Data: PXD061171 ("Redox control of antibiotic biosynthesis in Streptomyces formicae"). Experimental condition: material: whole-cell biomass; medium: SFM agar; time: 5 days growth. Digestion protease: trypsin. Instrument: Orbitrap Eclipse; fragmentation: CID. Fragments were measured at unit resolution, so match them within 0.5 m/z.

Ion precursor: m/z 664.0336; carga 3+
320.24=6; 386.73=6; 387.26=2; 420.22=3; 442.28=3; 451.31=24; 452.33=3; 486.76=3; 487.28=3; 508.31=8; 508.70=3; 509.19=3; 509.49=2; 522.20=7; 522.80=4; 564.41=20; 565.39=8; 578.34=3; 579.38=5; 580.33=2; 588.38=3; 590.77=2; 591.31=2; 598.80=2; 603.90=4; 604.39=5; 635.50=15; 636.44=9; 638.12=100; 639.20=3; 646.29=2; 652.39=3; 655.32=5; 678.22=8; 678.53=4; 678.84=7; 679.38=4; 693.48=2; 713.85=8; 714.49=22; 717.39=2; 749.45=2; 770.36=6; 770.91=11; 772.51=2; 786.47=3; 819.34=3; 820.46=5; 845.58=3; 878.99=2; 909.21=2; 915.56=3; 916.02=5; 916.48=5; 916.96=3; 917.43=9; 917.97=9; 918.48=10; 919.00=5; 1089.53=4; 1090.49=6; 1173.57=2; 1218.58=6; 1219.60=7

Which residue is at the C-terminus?
Lysine [K].

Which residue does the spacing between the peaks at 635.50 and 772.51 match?
Difference 137.01, in line with histidine (H) (residue mass 137.06).

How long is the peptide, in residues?
Residues: 12.

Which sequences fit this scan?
{"[TMTpro]-WSPAVEDEHALK[TMTpro]": "secure, 99%"}

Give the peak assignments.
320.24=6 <?>; 386.73=6 <?>; 387.26=2 <?>; 420.22=3 <?>; 442.28=3 <?>; 451.31=24 <y1>; 452.33=3 <y1 isotope>; 486.76=3 <?>; 487.28=3 <?>; 508.31=8 <?>; 508.70=3 <?>; 509.19=3 <?>; 509.49=2 <?>; 522.20=7 <?>; 522.80=4 <?>; 564.41=20 <y2>; 565.39=8 <y2 isotope>; 578.34=3 <b2>; 579.38=5 <?>; 580.33=2 <?>; 588.38=3 <?>; 590.77=2 <?>; 591.31=2 <?>; 598.80=2 <?>; 603.90=4 <?>; 604.39=5 <?>; 635.50=15 <y3>; 636.44=9 <?>; 638.12=100 <?>; 639.20=3 <?>; 646.29=2 <?>; 652.39=3 <?>; 655.32=5 <?>; 678.22=8 <?>; 678.53=4 <?>; 678.84=7 <?>; 679.38=4 <?>; 693.48=2 <?>; 713.85=8 <b10 2+>; 714.49=22 <?>; 717.39=2 <?>; 749.45=2 <?>; 770.36=6 <b11 2+>; 770.91=11 <?>; 772.51=2 <y4>; 786.47=3 <?>; 819.34=3 <?>; 820.46=5 <?>; 845.58=3 <b5>; 878.99=2 <?>; 909.21=2 <?>; 915.56=3 <?>; 916.02=5 <?>; 916.48=5 <?>; 916.96=3 <?>; 917.43=9 <?>; 917.97=9 <?>; 918.48=10 <?>; 919.00=5 <?>; 1089.53=4 <b7>; 1090.49=6 <?>; 1173.57=2 <?>; 1218.58=6 <b8>; 1219.60=7 <?>

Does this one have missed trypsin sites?
None.

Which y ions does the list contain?
y1, y2, y3 and y4.

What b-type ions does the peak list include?
b2, b5, b7, b8, b10 and b11.

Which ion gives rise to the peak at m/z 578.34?
The identity of the m/z 578.34 peak is b2: the first 2 residues (WS), charge 1+.